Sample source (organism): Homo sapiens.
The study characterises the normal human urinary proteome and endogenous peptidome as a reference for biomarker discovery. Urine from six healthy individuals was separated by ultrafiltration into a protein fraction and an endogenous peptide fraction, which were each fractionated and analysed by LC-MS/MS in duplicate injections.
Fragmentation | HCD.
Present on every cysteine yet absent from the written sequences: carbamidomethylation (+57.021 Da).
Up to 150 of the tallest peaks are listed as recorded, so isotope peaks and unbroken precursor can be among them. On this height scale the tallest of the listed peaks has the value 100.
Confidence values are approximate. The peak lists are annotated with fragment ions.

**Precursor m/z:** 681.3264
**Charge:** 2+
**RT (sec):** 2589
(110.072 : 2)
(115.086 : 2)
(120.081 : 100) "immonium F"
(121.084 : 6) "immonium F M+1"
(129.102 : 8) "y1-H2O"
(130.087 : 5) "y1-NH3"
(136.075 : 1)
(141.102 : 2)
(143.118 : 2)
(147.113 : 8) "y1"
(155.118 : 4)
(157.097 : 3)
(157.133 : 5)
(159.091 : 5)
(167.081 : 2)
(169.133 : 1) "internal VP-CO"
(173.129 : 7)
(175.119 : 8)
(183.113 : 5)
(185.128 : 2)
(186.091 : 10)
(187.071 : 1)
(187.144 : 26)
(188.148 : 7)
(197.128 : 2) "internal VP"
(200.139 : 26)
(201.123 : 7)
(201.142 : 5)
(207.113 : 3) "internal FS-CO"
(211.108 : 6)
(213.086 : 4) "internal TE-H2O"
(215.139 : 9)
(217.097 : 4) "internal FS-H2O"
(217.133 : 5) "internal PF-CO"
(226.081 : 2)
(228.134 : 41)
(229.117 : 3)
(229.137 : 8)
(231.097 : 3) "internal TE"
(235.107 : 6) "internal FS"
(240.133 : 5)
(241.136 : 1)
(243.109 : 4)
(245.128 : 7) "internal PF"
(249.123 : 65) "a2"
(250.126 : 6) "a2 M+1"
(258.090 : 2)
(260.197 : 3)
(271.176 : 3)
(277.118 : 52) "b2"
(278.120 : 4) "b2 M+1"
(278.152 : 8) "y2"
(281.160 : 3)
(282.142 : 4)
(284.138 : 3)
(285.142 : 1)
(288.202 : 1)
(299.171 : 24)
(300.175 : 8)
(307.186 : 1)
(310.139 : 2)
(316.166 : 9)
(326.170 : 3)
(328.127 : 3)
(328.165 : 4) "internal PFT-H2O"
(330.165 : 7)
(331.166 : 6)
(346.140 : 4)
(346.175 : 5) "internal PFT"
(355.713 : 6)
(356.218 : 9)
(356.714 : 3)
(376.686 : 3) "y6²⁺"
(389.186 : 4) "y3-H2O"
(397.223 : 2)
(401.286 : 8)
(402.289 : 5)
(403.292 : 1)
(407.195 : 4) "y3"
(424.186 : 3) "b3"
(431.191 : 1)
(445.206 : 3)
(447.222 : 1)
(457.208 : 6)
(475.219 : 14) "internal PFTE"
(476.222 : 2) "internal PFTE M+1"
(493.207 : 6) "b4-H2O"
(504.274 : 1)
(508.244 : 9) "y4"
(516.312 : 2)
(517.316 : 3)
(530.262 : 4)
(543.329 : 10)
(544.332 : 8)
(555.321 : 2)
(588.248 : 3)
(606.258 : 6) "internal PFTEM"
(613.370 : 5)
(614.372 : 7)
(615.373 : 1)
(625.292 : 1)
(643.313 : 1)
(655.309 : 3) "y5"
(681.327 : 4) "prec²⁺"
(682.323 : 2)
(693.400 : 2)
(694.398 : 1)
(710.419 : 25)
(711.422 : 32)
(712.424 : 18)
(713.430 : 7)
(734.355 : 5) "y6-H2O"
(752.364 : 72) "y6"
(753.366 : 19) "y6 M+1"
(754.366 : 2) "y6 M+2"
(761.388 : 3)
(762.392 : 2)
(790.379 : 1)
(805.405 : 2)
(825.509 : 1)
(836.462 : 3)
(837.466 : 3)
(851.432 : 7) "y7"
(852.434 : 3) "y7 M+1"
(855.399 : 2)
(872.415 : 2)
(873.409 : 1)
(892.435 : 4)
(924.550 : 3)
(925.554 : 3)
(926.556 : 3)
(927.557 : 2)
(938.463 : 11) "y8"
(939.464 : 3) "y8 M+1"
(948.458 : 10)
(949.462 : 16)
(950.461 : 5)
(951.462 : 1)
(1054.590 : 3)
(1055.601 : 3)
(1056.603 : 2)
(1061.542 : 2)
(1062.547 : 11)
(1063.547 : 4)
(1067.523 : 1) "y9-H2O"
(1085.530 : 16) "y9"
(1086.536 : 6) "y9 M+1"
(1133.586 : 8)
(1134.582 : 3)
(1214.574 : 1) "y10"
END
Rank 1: FEFSVPFTEMK
Confidence: 0.99
Also possible: none found
Mass error: +0.7 ppm
Share of listed intensity explained: 47%
From protein: Tenascin-X (TNXB, P22105)
Position in protein: 4221-4231
Observed mass: 1360.638 Da